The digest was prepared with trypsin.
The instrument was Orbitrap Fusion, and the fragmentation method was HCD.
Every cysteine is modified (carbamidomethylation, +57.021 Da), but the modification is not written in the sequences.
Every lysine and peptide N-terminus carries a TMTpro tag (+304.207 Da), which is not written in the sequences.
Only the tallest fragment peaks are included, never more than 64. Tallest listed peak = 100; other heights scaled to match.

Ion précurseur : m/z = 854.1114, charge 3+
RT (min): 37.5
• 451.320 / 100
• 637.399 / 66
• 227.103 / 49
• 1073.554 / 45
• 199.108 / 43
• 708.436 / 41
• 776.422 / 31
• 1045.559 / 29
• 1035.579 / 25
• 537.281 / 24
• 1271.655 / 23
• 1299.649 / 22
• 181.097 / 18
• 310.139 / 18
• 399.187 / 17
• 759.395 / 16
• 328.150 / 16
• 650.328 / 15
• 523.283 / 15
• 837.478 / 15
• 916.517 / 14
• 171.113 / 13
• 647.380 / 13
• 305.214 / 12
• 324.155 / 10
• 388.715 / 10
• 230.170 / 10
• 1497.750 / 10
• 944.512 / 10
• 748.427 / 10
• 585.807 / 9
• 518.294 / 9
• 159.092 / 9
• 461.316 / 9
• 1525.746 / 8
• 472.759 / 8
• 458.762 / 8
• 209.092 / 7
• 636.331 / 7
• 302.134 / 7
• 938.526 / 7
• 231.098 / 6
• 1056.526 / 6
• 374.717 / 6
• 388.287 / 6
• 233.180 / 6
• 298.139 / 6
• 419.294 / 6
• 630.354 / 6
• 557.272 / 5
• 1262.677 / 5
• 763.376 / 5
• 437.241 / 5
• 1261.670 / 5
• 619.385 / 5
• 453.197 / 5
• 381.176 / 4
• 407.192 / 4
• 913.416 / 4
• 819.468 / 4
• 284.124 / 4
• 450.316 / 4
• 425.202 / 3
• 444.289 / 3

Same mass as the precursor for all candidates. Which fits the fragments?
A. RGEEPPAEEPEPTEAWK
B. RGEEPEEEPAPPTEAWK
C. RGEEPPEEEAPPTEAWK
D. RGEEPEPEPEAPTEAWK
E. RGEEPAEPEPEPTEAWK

The answer is E. Matched b and y ion counts: 18 for A, 14 for B, 14 for C, 14 for D and 22 for E.

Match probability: 99%
Ions assigned: {"W immonium": 159.092, "PT-CO internal": 171.113, "PT-H2O internal": 181.097, "PT internal": 199.108, "EP-H2O internal": 209.092, "EP internal": 227.103, "TE internal": 231.098, "TEA-H2O internal": 284.124, "EPA internal": 298.139, "TEA internal": 302.134, "tag ion": 305.214, "EPT-H2O internal": 310.139, "PEP internal": 324.155, "EPT internal": 328.150, "b4(2+)": 388.715, "PTEA internal": 399.187, "PEPT internal": 425.202, "b5(2+)": 437.241, "y1": 451.320, "EPEP internal": 453.197, "b1": 461.316, "b6(2+)": 472.759, "y6(2+)": 518.294, "b7(2+)": 537.281, "b8(2+)": 585.807, "a3": 619.385, "b3-NH3": 630.354, "y2": 637.399, "b3": 647.380, "b9(2+)": 650.328, "y3": 708.436, "a4": 748.427, "b4-NH3": 759.395, "b11(2+)": 763.376, "b4": 776.422, "y4-H2O": 819.468, "y4": 837.478, "a6": 916.517, "y5": 938.526, "b6": 944.512, "y6": 1035.579, "a7": 1045.559, "b7-NH3": 1056.526, "b7": 1073.554, "y8": 1261.670, "y8 iso1": 1262.677, "a9": 1271.655, "b9": 1299.649, "a11": 1497.750, "b11": 1525.746}